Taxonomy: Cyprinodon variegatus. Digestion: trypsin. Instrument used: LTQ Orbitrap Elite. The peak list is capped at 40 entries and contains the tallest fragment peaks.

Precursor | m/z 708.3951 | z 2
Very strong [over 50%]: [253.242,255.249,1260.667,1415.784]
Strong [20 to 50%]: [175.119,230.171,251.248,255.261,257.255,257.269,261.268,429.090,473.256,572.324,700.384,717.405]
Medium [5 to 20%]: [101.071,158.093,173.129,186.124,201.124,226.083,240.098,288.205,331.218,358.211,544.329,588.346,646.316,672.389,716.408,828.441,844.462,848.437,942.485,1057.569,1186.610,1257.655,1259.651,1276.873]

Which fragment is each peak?
1415.784 p | 230.171 intact tag | 700.384 b4 | 572.324 b3 | 175.119 y1 | 473.256 b2 | 1057.569 y9 | 544.329 a3 | 331.218 a1 | 828.441 b5 | 942.485 b6 | 716.408 y6 | 588.346 y5 | 358.211 y3-NH3 | 158.093 y1-NH3 | 844.462 y7 | 101.071 immonium Q | 288.205 y2 | 672.389 a4

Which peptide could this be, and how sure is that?
[+229.1629]-ENVQQNVSLR [confident]

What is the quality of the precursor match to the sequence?
m/z calculated: 708.3938. Resulting error: +1.8 ppm.

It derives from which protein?
Adenylosuccinate synthetase (A0A3Q2FPR3), residues 29 to 38.